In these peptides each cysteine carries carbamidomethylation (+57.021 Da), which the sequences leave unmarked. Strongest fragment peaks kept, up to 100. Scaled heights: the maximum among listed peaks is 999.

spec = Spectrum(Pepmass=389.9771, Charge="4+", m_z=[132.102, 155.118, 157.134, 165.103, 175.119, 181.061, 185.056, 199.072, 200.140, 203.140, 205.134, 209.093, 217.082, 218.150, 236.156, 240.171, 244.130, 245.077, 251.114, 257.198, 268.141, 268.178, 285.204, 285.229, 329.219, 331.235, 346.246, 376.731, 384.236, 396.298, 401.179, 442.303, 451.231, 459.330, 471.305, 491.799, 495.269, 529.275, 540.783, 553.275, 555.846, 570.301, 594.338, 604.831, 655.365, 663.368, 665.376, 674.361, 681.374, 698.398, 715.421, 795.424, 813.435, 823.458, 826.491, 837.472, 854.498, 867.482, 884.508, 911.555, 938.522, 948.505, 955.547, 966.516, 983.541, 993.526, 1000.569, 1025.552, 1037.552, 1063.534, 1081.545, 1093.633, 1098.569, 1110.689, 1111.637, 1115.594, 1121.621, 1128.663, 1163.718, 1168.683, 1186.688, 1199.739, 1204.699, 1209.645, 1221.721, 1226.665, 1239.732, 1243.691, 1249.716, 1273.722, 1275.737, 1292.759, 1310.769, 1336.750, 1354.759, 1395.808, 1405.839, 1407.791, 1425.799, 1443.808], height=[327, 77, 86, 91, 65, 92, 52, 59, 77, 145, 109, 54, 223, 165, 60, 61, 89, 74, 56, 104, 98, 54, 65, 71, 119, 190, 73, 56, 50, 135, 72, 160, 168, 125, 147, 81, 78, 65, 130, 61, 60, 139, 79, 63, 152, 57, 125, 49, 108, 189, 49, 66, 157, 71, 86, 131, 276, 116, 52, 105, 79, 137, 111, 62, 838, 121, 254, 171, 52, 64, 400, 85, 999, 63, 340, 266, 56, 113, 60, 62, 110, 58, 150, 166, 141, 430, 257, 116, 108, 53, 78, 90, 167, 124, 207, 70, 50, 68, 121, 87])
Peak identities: y1 +L = 132.102, y2 +A = 203.140, y3 +K = 331.235, y4 +K = 459.330, b2 +DE = 245.077, b3 +R = 401.179, b4 +K = 529.275, b6 +QR = 813.435, b8 +VA = 983.541, b9 +D = 1098.569, b10 +K = 1226.665, b11 +K = 1354.759, b12 +A = 1425.799, y4-NH3 = 442.303, b6-H2O = 795.424, b8-NH3 = 966.516, b9-NH3 = 1081.545, b9-H2O++ = 540.783, b10-NH3 = 1209.645, b10-H2O++ = 604.831, b11-H2O = 1336.750, b12-H2O = 1407.791, a2 = 217.082, a8 = 955.547, int(QRV) = 384.236
Possible peptides:
  DERKQRVADKKAL (0.99)
Modified residues: none
Chemical formula: C65H117N23O21
Precursor mass error: -0.1 ppm
Share of listed intensity explained: 41%
Taxon: Caenorhabditis elegans
Residues whose order the peaks leave open: D1-E2, Q5-R6, V7-A8

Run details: Taxonomy: Caenorhabditis elegans. Conditions of this sample: strain: syp-4::ha(ie29); gfp::cosa-1(meIs8); genotype: HA-tagged SYP-4, GFP-tagged COSA-1; material: meiotic nuclei from germline; time: young adult (48 hours after L1); medium: peptone-enriched nematode growth medium with E. coli OP50; treatment: bait: anti-HA antibody (SYP-4::HA); extract: anti-HA immunoprecipitation, in-gel digestion. Enzyme: chymotrypsin.